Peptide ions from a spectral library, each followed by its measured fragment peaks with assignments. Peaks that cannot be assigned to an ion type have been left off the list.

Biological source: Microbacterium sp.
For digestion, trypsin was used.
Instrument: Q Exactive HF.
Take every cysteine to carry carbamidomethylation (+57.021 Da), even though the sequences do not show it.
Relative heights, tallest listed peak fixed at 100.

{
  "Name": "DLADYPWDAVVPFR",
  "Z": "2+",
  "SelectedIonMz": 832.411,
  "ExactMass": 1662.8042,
  "Mz": [120.081,136.076,159.092,175.119,187.072,197.128,201.124,229.119,251.102,256.145,279.099,284.140,300.156,350.136,399.167,402.215,415.183,419.241,470.202,518.308,569.271,578.249,617.380,688.418,803.446,989.527,1086.575,1249.632,1364.656,1435.708],
  "I": [6,17,3,13,3,2,54,49,3,3,2,3,15,2,9,3,24,42,10,14,3,3,3,19,12,12,100,13,11,3],
  "ion": ["imm(F)","imm(Y)","imm(W)","y1","internal AD","internal VP","a2","b2","internal DY-CO","internal PW-CO","internal DY","internal PW","b3","internal ADY","internal PWD","y3-NH3","b4","y3","internal PWDA","y4","internal PWDAV","b5","y5","y6","y7","y8","y9","y10","y11","y12"]
}
Est. probability: 99%

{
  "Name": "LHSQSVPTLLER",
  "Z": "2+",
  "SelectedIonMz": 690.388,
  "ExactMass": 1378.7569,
  "Mz": [110.072,175.119,223.156,225.098,251.150,320.172,338.182,417.245,448.231,652.348,728.428,827.496,914.525,1042.584,1111.597,1129.621],
  "I": [38,25,24,12,100,11,17,3,3,4,38,4,21,24,8,100],
  "ion": ["imm(H)","y1","a2","internal HS","b2","b3-H2O","b3","y3","b4-H2O","b6","y6","y7","y8","y9","y10-H2O","y10"]
}
Est. probability: 99%

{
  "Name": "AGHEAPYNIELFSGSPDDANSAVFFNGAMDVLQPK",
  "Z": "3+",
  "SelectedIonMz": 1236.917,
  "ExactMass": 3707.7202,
  "Mz": [266.125,273.119,328.114,354.214,355.197,372.227,375.168,395.168,399.150,438.209,466.205,485.309,513.194,584.377,617.293,699.409,726.323,830.449,840.363,953.448,958.501,1055.510,1072.548,1082.488,1167.573,1195.574,1219.614,1342.643,1349.647,1366.683,1411.662,1429.673,1430.672,1465.754,1466.752,1486.682,1487.696,1536.794,1537.791,1555.719,1556.720,1573.737,1574.735,1623.818,1624.823,1737.861,1738.863],
  "I": [11,7,27,20,27,22,15,20,17,9,60,22,24,21,8,17,11,18,22,40,39,8,50,42,7,49,55,38,7,100,7,12,14,36,43,7,7,16,19,12,16,27,31,12,15,7,11],
  "ion": ["b3","internal ANS","internal PDD","y3-H2O","y3-NH3","y3","internal PYN","b4","internal PDDA","a5","b5","y4","internal PDDAN","y5","internal PYNIE","y6","b7","y7","b8","b9","y9","y10-NH3","y10","b10","a11","b11","y11","b12","y12-NH3","y12","b13-H2O","b13","b13 isotope","y13","y13 isotope","b14","b14 isotope","y14","y14 isotope","b15-H2O","b15-H2O isotope","b15","b15 isotope","y15","y15 isotope","y16","y16 isotope"]
}
Est. probability: 99%